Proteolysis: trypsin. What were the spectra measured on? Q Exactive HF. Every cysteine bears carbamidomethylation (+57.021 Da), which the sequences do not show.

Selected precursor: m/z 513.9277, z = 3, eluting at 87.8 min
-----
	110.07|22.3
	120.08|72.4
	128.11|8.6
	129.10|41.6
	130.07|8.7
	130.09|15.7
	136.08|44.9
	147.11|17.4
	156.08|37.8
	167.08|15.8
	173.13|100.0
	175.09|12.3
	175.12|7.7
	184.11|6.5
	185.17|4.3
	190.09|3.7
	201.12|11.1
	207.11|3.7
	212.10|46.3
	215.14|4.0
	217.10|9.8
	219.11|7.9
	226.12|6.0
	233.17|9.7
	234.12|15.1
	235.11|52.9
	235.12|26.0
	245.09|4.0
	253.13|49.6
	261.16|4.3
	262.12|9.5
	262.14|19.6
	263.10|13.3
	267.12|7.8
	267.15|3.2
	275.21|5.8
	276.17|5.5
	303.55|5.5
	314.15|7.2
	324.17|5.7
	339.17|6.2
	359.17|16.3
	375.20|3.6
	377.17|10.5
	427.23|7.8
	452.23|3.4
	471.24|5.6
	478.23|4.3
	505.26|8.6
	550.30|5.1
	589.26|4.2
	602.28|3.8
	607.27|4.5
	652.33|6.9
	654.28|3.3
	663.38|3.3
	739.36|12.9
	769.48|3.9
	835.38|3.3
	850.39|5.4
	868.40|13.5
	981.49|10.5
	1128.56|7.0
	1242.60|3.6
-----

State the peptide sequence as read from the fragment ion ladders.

The 3+ precursor at m/z 513.9277 corresponds to a neutral mass of 1538.761 Da.

From a start of water plus a proton (19.018), the y ions read from the C-terminal end:
y1 147.11: +128.09 = K
y2 262.14: +115.03 = D
y3 377.17: +115.03 = D
y4 505.26: +128.09 = K
y5 652.33: +147.07 = F
y6 739.36: +87.03 = S
y7 868.40: +129.04 = E
y8 981.49: +113.09 = L/I
y9 1128.56: +147.07 = F
y10 1242.60: +114.04 = N
MH+ minus the last y ion: 297.17 = a gap that this step does not resolve

Together the steps give <297.17>NFLESFKDDK, with each open stretch written as its mass. Mass does not tell L from I, so L stands for either.

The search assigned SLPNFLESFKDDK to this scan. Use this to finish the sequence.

Gap 297.17 -> SLP (297.169)
The whole peptide comes to 1538.762 Da, against 1538.761 measured.

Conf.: 0.99
Ions assigned:
120.08	F immonium
129.10	y1-H2O
130.09	y1-NH3
147.11	y1
173.13	a2
184.11	int PN-CO
201.12	b2
207.11	int SF-CO
212.10	int PN
217.10	int SF-H2O
233.17	int FL-CO
234.12	int NF-CO
235.11	int SF
261.16	int FL
262.12	int NF
262.14	y2
276.17	int FK
359.17	int PNF
375.20	int NFL
377.17	y3
478.23	int SFKD
505.26	y4
652.33	y5
739.36	y6
850.39	y7-H2O
868.40	y7
981.49	y8
1128.56	y9
1242.60	y10